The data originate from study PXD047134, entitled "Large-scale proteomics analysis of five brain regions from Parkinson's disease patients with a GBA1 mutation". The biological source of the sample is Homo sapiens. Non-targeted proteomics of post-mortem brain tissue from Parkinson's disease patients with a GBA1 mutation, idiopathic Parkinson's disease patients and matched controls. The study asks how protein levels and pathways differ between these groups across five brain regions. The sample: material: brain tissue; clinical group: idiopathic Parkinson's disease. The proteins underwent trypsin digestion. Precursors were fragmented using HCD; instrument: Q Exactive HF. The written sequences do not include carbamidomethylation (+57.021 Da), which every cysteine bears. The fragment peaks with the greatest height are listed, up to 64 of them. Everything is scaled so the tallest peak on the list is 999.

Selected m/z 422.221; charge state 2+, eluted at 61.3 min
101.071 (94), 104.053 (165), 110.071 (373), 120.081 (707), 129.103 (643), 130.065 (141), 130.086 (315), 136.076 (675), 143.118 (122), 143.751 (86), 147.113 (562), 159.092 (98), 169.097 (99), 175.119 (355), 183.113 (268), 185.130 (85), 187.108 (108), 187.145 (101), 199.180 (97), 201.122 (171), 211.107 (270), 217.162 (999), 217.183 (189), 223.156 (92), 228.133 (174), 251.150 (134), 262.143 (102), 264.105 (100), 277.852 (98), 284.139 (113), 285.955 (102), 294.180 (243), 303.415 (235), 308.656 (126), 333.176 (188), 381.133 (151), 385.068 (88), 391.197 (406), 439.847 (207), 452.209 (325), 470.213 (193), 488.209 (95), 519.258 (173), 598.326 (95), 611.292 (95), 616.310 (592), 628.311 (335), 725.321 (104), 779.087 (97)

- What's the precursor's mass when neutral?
  In daltons, 842.427, from (m/z − 1.00728) × 2.

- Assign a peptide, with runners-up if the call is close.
  LNPWADK [99%]

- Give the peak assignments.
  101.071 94 ?
104.053 165 ?
110.071 373 ?
120.081 707 ?
129.103 643 y_1-H2O
130.065 141 ?
130.086 315 y_1-NH3
136.076 675 ?
143.118 122 ?
143.751 86 ?
147.113 562 y_1
159.092 98 W immonium
169.097 99 ?
175.119 355 ?
183.113 268 ?
185.130 85 ?
187.108 108 ?
187.145 101 ?
199.180 97 ?
201.122 171 ?
211.107 270 b_2-NH3
217.162 999 ?
217.183 189 ?
223.156 92 ?
228.133 174 b_2
251.150 134 ?
262.143 102 y_2
264.105 100 ?
277.852 98 ?
284.139 113 ?
285.955 102 ?
294.180 243 ?
303.415 235 ?
308.656 126 y_5²⁺
333.176 188 y_3
381.133 151 ?
385.068 88 ?
391.197 406 ?
439.847 207 ?
452.209 325 ?
470.213 193 ?
488.209 95 ?
519.258 173 y_4
598.326 95 ?
611.292 95 ?
616.310 592 y_5
628.311 335 ?
725.321 104 ?
779.087 97 ?

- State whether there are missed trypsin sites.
  No missed cleavages.